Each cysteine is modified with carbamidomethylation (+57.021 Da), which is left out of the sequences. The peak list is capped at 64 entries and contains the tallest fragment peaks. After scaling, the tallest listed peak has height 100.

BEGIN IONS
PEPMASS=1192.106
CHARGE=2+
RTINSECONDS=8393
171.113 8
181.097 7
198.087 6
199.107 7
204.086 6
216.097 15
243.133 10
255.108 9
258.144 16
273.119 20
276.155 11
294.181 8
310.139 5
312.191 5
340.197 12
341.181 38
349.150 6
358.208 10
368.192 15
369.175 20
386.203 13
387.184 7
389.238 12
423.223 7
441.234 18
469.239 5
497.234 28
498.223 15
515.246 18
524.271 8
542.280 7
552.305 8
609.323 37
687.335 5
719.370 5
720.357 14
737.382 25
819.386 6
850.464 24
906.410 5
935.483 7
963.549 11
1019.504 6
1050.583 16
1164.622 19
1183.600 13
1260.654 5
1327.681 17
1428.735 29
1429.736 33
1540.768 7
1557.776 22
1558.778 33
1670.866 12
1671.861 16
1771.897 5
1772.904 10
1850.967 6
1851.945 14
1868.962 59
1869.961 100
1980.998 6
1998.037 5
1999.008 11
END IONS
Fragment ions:
m/z 276.155: y2 +EK
m/z 389.238: y3 +I
m/z 552.305: y4 +Y
m/z 609.323: y5 +G
m/z 737.382: y6 +Q
m/z 850.464: y7 +L
m/z 963.549: y8 +L
m/z 1050.583: y9 +S
m/z 1164.622: y10 +N
m/z 1327.681: y11 +Y
m/z 1428.735: y12 +T
m/z 1557.776: y13 +E
m/z 1670.866: y14 +L
m/z 1771.897: y15 +T
m/z 1868.962: y16 +P
m/z 216.097: b2 +QS
m/z 273.119: b3 +G
m/z 386.203: b4 +L
m/z 515.246: b5 +E
m/z 258.144: y2-18
m/z 719.370: y6-18
m/z 720.357: y6-17
m/z 1851.945: y16-17
m/z 198.087: b2-18
m/z 255.108: b3-18
m/z 368.192: b4-18
m/z 369.175: b4-17
m/z 497.234: b5-18
m/z 498.223: b5-17
m/z 358.208: a4
m/z 1183.600: prec-17^2
m/z 171.113: int GL
m/z 181.097: int PT-18
m/z 199.107: int PT
m/z 243.133: int LE
m/z 294.181: int PTL-18
m/z 312.191: int PTL
m/z 349.150: int QGY
m/z 387.184: int SGLE
m/z 441.234: int LEPT
m/z 542.280: int PTLET
m/z 1429.736: y12 M+1
m/z 1558.778: y13 M+1
m/z 1671.861: y14 M+1
m/z 1772.904: y15 M+1
m/z 1869.961: y16 M+1
Hits: {"QSGLEPTLETYNSLLQGYIEK": "confident, 99%"}
Mods: none; Share of listed intensity explained: 85%; Measured neutral mass: 2382.197 Da; Order not fixed by the main ion series: Q1-S2, E20-K21

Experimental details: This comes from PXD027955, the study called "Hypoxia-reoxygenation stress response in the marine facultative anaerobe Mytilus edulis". Source organism: Mytilus edulis. Conditions of this sample: material: digestive gland mitochondria; extract: phosphoprotein enrichment; treatment: normoxic control. The proteins were cleaved with trypsin. Measured on Q Exactive.